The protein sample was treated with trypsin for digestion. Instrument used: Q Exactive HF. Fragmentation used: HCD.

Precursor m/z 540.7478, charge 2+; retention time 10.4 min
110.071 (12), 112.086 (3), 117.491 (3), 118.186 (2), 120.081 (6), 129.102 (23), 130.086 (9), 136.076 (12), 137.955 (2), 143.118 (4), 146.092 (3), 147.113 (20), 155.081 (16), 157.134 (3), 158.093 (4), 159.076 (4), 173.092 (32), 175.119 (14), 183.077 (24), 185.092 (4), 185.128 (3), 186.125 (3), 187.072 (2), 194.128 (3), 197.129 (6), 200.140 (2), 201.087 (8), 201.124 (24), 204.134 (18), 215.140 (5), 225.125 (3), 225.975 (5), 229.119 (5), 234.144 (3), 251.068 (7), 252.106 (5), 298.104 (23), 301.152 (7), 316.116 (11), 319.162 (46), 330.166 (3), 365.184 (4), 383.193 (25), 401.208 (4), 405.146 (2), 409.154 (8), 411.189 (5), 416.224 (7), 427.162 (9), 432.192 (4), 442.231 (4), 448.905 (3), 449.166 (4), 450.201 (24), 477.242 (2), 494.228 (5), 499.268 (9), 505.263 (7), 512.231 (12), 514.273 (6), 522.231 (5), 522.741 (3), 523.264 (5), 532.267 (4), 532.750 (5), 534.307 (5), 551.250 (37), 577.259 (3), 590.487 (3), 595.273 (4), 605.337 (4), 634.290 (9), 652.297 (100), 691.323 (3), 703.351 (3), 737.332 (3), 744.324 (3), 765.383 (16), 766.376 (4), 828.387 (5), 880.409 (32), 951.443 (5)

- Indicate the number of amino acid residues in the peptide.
  The peptide is 10 residues long.

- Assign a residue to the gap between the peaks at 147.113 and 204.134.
  The residue matching the gap of 57.021 is glycine (G), residue mass 57.021.

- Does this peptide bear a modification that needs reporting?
  No, none.

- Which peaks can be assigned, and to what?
  147.113 (y1 +K), 204.134 (y2 +G), 319.162 (y3 +D), 450.201 (y4 +M), 551.250 (y5 +T), 652.297 (y6 +T), 765.383 (y7 +I), 383.193 (y7++), 880.409 (y8 +D), 951.443 (y9 +A), 201.087 (b2 +EA), 316.116 (b3 +D), 129.102 (y1-H2O), 130.086 (y1-NH3), 186.125 (y2-H2O), 301.152 (y3-H2O), 432.192 (y4-H2O), 634.290 (y6-H2O), 183.077 (b2-H2O), 298.104 (b3-H2O), 411.189 (b4-H2O), 512.231 (b5-H2O), 744.324 (b7-H2O), 173.092 (a2), 159.076 (internal AD-CO), 187.072 (internal AD), 197.129 (internal IT-H2O), 201.124 (internal DI-CO), 215.140 (internal IT), 229.119 (internal DI), 330.166 (internal DIT), 405.146 (internal TMDG)

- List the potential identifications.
  - EADITTMDGK 0.99

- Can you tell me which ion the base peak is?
  The peak at m/z 652.297 comes from y6, that is, the last 6 residues (TTMDGK), charge 1+.

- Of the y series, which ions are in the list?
  y1, y2, y3, y4, y5, y6, y7, y8 and y9.